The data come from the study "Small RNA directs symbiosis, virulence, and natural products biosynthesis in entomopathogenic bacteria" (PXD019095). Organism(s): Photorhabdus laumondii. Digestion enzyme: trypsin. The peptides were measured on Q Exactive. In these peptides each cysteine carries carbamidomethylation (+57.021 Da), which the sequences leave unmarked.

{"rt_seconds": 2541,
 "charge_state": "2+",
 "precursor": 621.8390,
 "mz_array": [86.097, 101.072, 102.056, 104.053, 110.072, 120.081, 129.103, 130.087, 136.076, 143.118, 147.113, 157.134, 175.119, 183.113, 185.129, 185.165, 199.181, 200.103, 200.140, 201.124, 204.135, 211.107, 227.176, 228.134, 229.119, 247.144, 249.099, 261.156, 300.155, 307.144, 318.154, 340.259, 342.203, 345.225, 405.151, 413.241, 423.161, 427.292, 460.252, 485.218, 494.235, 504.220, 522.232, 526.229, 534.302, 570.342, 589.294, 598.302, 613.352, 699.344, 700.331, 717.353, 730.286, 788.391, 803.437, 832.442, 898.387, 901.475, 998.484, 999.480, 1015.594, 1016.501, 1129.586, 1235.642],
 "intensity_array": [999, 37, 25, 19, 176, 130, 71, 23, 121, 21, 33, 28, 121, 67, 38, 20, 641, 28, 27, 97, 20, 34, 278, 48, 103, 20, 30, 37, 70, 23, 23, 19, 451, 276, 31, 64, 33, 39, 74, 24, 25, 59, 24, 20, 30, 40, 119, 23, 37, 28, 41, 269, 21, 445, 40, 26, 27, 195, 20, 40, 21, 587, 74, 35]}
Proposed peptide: LLDLAQEN[Deamidated]GLR - 0.99
Modifications: deamidation on N8 | Monoisotopic mass: 1241.6616 Da | Precursor error: +1.5 ppm | Matched intensity: 77% | Bonds covered: 9 of 10 | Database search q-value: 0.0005 | Source protein: 5-oxoprolinase subunit A (pxpA, Q7MZI3) | Measured neutral mass: 1241.663 Da | Order taken from the database: G9-L10
Explained peaks:
immonium L/I 86.10
immonium Q 101.07
immonium E 102.06
int LA-CO 157.13
y1 175.12
int LA 185.13
a2 199.18
int AQ 200.10
int LD-CO 201.12
b2 227.18
int LD 229.12
int DLA 300.16
b3 342.20
y3 345.23
int LDLA 413.24
y4 460.25
y5 589.29
y6-H2O 699.34
y6-NH3 700.33
y6 717.35
y7 788.39
y8 901.48
y9-H2O 998.48
y9-NH3 999.48
y9 1016.50
y10 1129.59